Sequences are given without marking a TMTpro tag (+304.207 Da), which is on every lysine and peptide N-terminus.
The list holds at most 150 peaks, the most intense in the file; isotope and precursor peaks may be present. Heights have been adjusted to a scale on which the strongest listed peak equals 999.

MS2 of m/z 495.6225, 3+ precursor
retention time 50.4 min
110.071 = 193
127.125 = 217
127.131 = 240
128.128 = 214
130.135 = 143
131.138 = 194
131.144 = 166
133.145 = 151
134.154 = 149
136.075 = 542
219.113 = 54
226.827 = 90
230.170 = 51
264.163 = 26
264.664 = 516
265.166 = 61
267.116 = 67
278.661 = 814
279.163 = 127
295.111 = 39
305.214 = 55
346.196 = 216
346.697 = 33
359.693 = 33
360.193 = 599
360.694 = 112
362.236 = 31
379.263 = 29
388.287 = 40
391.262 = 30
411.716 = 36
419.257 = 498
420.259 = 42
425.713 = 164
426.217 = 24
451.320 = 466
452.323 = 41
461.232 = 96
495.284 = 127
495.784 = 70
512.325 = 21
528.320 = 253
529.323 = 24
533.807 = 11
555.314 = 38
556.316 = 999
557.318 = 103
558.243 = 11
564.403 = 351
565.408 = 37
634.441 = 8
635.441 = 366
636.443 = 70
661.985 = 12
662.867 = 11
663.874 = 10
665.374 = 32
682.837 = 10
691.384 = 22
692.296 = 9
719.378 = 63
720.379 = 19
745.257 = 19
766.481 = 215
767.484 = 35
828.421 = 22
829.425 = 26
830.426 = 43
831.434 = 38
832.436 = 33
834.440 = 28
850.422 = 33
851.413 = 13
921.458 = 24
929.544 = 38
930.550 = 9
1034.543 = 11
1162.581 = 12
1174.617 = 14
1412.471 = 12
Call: GGHYMALK [99%]
Elemental formula: C55[13C]14H111N13[15N]4O16S
Calculated mass: 1483.8467 Da
Error: -0.7 ppm
Matched intensity: 82%
Backbone bonds with an ion: 7 of 7
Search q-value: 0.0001
Source protein: Ribosomal RNA small subunit methyltransferase H (rsmH, P62469)
Location: 64-71
Taxon: Bdellovibrio bacteriovorus
Fragment annotation: b3 = 556.316 | b3 2+ = 278.661 | b4 2+ = 360.193 | imm(Y) = 136.075 | b2 = 419.257 | y1 = 451.320 | y3 = 635.441 | y2 = 564.403 | a3 = 528.320 | reporter ion = 127.131 | reporter ion = 127.125 | y4 = 766.481 | reporter ion = 128.128 | reporter ion = 131.138 | imm(H) = 110.071 | reporter ion = 131.144 | b5 2+ = 425.713 | reporter ion = 133.145 | reporter ion = 134.154 | reporter ion = 130.135 | b3 2+ iso1 = 279.163 | b4 2+ iso1 = 360.694 | b3 iso1 = 557.318 | b6 2+ = 461.232 | y3 iso1 = 636.443 | int YM-CO = 267.116 | b4 = 719.378 | cleaved tag = 305.214 | b2 iso1 = 420.259 | y1 iso1 = 452.323 | int YM = 295.111 | y5 = 929.544 | y2 iso1 = 565.408 | y4 iso1 = 767.484 | b5 = 850.422 | b1 = 362.236 | a2 = 391.262 | b6 = 921.458 | a3 iso1 = 529.323 | b5 2+ iso1 = 426.217 | a4 = 691.384 | b4 iso1 = 720.379 | y6 2+ = 533.807 | b7 = 1034.543 | y5 iso1 = 930.550

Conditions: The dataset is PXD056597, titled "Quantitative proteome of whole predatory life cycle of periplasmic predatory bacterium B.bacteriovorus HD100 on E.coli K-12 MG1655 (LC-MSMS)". The biological material was derived from Bdellovibrio bacteriovorus HD100. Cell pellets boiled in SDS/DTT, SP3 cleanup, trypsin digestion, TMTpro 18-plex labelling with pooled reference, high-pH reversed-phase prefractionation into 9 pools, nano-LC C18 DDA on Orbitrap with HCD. The sample: strain: HD100 and K-12 MG1655; material: cell pellet; genotype: wild type; medium: Ca/HEPES buffer. Cleaved with trypsin. Mass spectrometer: Orbitrap Fusion Lumos.